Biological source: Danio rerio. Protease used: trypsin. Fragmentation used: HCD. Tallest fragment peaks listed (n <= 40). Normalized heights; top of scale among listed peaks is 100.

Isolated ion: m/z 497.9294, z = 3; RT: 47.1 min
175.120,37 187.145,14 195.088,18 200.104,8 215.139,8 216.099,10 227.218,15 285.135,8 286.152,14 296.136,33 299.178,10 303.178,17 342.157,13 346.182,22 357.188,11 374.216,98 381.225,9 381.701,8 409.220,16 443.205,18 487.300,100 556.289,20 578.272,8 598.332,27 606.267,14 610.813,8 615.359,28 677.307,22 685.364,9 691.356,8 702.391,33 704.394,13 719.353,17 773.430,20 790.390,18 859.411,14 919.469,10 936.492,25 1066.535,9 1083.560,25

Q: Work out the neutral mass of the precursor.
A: The value is 1490.766 Da, the product of (m/z − 1.00728) and 3.

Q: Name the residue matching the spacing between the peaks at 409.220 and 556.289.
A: Delta = 147.069; match: phenylalanine (F) (residue mass 147.068).

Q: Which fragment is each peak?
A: y1 = 175.12; a2 = 187.15; int GH = 195.09; int AQ = 200.10; b2 = 215.14; int SQ = 216.10; int HF = 285.14; y2-NH3 = 286.15; int TGH = 296.14; y2 = 303.18; int GHF = 342.16; y3-NH3 = 357.19; y3 = 374.22; a4 = 381.23; b4 = 409.22; int TGHF = 443.21; y4 = 487.30; b5 = 556.29; y5-NH3 = 598.33; y10++ = 610.81; y5 = 615.36; y6-NH3 = 685.36; a6 = 691.36; y6 = 702.39; b6 = 719.35; y7 = 773.43; b7 = 790.39; b8-H2O = 859.41; y8-NH3 = 919.47; y8 = 936.49; y9-NH3 = 1066.54; y9 = 1083.56

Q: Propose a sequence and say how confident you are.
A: ITGHFYASQLAQR
Assignment confidence: 0.99

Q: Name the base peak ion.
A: m/z 487.300: y4, the last 4 residues (LAQR), charge 1+.

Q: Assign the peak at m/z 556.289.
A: m/z 556.289 is labelled b5, which refers to the first 5 residues (ITGHF), charge 1+.

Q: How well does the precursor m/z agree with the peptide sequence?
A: Error in ppm: +2.2 (calculated m/z 497.9283).